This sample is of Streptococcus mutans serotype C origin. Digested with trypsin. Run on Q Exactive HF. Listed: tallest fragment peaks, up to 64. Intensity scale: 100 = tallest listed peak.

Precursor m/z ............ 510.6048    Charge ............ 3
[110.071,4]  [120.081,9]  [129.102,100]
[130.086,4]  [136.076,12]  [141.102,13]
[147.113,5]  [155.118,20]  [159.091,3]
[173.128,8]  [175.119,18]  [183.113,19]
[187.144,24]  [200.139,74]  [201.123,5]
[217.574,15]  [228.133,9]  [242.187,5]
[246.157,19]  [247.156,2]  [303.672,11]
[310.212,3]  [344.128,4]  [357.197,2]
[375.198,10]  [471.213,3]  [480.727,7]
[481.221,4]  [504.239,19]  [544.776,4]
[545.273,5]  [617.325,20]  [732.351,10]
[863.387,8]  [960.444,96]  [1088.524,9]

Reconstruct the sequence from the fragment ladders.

The precursor is at m/z 510.6048, its charge is 3+, and its neutral mass is 1528.793 Da.

Reading from the C-terminal end, the y series starts at water plus a proton (19.018):
y1 175.119: +156.101 = R
y2 246.157: +71.038 = A
y3 375.198: +129.041 = E
y4 504.239: +129.041 = E
y5 617.325: +113.086 = L/I
y6 732.351: +115.026 = D
y7 863.387: +131.036 = M
y8 960.444: +97.057 = P
y9 1088.524: +128.080 = K
Intact peptide (MH+) less the final y ion: 441.28 = unidentified residues

Putting the steps together: (441.28 Da)KPMDLEEAR. This is not a full sequence. Any L could be I.

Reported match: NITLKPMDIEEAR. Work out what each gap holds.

441.28 = NITL (calculated 441.259)
Whole peptide: calculated 1528.792 Da, measured 1528.793.

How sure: 99%
Interpreted peaks: y1 = 175.119, a2 = 200.139, b2 = 228.133, int LK = 242.187, y2 = 246.157, int PMD = 344.128, int KPM = 357.197, y3 = 375.198, y8++ = 480.727, y4 = 504.239, y9++ = 544.776, y9++ M+1 = 545.273, y5 = 617.325, y6 = 732.351, y7 = 863.387, y8 = 960.444, y9 = 1088.524